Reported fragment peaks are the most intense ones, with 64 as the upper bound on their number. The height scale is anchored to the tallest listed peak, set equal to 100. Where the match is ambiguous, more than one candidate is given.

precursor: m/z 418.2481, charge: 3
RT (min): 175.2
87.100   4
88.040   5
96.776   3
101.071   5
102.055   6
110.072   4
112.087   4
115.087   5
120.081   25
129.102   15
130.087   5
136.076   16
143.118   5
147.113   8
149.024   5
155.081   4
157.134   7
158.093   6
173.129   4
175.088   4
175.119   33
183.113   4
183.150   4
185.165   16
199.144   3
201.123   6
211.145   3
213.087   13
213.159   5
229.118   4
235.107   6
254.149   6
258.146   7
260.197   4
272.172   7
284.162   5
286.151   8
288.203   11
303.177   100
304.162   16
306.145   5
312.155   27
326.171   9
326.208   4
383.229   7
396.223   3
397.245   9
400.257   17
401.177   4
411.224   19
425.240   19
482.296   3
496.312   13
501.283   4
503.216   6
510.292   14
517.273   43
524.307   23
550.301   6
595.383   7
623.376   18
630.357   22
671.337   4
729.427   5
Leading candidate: LPDVVVLVDQR - 0.60; or IPDVVVLVDQR - 0.30; or LPDVVVIVDQR - 0.05
Leucine and isoleucine cannot be told apart here.
Observed mass: 1251.722 Da
Interpreted peaks (top candidate): 88.040 D immonium, 101.071 Q immonium, 112.087 R-NH3 immonium, 158.093 y(1)-NH3, 175.119 y(1), 183.150 a(2), 185.165 int(VL-CO), 199.144 int(VV), 211.145 b(2), 213.087 int(PD), 213.159 int(VL), 286.151 y(2)-NH3, 303.177 y(2), 312.155 int(PDV), 326.171 b(3), 397.245 a(4), 401.177 y(3)-NH3, 411.224 int(PDVV), 425.240 b(4), 496.312 a(5), 510.292 int(PDVVV), 517.273 y(4), 524.307 b(5), 595.383 a(6), 623.376 b(6), 630.357 y(5), 729.427 y(6)

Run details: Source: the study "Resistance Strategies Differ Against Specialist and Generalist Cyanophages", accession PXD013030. Sample details: organism: Synechococcus; treatment: cyanophage infection. Digestion was done with trypsin. Fragmentation was carried out by HCD, with Q Exactive as the instrument.